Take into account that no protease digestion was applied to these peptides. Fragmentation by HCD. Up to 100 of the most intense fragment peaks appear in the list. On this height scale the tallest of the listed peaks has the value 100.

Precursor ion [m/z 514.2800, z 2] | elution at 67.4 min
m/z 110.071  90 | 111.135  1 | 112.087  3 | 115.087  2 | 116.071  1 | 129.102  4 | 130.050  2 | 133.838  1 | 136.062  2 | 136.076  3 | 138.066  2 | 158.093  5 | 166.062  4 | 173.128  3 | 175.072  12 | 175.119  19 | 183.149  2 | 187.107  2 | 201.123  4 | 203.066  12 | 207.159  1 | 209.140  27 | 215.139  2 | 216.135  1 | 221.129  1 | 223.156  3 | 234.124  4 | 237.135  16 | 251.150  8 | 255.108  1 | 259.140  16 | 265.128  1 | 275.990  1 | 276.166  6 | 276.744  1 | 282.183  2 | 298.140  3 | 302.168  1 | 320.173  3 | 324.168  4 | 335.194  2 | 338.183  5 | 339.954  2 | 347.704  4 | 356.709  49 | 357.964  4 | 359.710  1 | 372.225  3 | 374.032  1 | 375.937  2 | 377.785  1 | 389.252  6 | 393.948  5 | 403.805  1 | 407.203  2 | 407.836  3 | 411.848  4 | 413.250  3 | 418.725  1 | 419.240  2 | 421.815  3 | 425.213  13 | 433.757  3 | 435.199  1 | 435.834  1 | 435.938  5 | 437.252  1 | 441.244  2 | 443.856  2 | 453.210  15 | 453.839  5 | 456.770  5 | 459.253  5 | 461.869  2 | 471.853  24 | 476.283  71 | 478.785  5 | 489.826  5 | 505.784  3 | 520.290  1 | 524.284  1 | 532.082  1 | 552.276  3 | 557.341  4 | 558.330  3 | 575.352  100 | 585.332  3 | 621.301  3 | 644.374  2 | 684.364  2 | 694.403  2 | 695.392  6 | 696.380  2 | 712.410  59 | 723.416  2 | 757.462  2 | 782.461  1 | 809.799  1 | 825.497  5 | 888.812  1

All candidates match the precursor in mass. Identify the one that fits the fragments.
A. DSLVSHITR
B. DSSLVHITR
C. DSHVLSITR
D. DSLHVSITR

Answer D: DSLHVSITR. b and y ions matched: 9 for A, 7 for B, 9 for C and 13 for D.

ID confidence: firm
Peak labels: 175.119 y1 +R | 276.166 y2 +T | 389.252 y3 +I | 476.283 y4 +S | 575.352 y5 +V | 712.410 y6 +H | 356.709 y6++ | 825.497 y7 +L | 413.250 y7++ | 456.770 y8++ +S | 203.066 b2 +DS | 453.210 b4 +LH | 552.276 b5 +V | 158.093 y1-NH3 | 259.140 y2-NH3 | 372.225 y3-NH3 | 459.253 y4-NH3 | 557.341 y5-H2O | 558.330 y5-NH3 | 694.403 y6-H2O | 347.704 y6-H2O++ | 298.140 b3-H2O | 435.199 b4-H2O | 621.301 b6-H2O | 175.072 a2 | 425.213 a4 | 524.284 a5 | 173.128 int SL-CO | 187.107 int VS | 201.123 int SL | 209.140 int HV-CO | 215.139 int IT | 223.156 int LH-CO | 237.135 int HV | 251.150 int LH | 320.173 int SLH-H2O | 324.168 int HVS | 338.183 int SLH | 437.252 int SLHV | 110.071 H immonium | 112.087 R-NH3 immonium